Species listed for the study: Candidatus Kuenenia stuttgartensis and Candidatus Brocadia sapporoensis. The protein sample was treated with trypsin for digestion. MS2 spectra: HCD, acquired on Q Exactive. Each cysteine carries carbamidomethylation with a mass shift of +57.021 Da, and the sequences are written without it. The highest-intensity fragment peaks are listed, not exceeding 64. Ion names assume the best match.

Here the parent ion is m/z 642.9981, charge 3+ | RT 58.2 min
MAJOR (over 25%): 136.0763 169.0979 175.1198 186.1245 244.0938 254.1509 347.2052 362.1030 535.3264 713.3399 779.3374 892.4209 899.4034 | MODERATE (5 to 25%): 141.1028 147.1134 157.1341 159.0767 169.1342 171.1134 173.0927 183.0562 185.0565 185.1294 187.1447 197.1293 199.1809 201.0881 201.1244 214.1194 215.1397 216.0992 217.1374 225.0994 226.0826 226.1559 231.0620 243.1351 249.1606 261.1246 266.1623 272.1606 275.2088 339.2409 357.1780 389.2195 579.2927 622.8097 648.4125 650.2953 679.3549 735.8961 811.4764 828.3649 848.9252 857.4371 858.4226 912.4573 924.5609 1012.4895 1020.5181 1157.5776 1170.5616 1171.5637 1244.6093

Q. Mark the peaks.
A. {"175.1198": "y1 +R", "347.2052": "y3 +AT", "650.2953": "y6 +GMD", "779.3374": "y7 +E", "892.4209": "y8 +L", "1020.5181": "y9 +K", "1157.5776": "y10 +H", "579.2927": "y10^2", "1244.6093": "y11 +S", "622.8097": "y11^2", "679.3549": "y12^2 +I", "735.8961": "y13^2 +I", "857.4371": "y15^2 +NE", "214.1194": "b2 +NV", "848.9252": "y15-NH3^2", "186.1245": "a2", "357.1780": "NEI internal"}

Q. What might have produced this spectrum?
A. NVNEIISHKLEGMDATR
Probability: 99%
Looks chimeric with: DDMLYLPYKK, charge 2, m/z 643.33; its peaks: y1 147.1134, b2 231.0620, y2 275.2088, b3 362.1030, y4 535.3264, y5 648.4125, y6 811.4764, y7 924.5609